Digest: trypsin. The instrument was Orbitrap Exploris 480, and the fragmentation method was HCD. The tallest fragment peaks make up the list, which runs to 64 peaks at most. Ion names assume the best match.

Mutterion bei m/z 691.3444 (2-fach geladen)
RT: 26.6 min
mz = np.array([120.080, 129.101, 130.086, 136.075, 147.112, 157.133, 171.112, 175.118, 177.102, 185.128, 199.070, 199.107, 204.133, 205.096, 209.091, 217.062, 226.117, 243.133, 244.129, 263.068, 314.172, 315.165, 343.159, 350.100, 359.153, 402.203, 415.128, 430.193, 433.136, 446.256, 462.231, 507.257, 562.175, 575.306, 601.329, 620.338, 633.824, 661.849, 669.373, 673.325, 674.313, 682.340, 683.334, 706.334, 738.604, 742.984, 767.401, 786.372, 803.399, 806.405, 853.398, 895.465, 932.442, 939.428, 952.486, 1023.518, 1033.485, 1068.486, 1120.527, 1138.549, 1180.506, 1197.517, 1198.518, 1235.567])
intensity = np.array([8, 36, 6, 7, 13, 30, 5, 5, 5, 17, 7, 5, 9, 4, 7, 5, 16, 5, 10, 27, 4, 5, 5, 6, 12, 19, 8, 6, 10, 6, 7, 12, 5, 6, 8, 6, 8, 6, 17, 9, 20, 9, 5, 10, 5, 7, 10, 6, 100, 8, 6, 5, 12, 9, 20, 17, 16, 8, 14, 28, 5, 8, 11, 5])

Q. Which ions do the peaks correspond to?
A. y1 +K (147.11) | y4 +C[Carbamidomethyl]TV (507.26) | y5 +I (620.34) | y6 +F (767.40) | y7 +Q (895.47) | y8 +G (952.49) | y9 +A (1023.52) | y10 +D (1138.55) | y11++ +K (633.82) | b2 +DK (244.13) | b3 +D (359.15) | b4 +A (430.19) | b11 (1235.57) | y1-H2O (129.10) | y1-NH3 (130.09) | y10-H2O (1120.53) | b2-H2O (226.12) | p-H2O++ (682.34) | int KDA (315.17) | imm F (120.08)

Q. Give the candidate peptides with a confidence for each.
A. DKDAGQFIC[Carbamidomethyl]TVK, confident

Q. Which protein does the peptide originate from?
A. Disorganized muscle protein 1 (dim-1, Q18066), residues 497 to 508.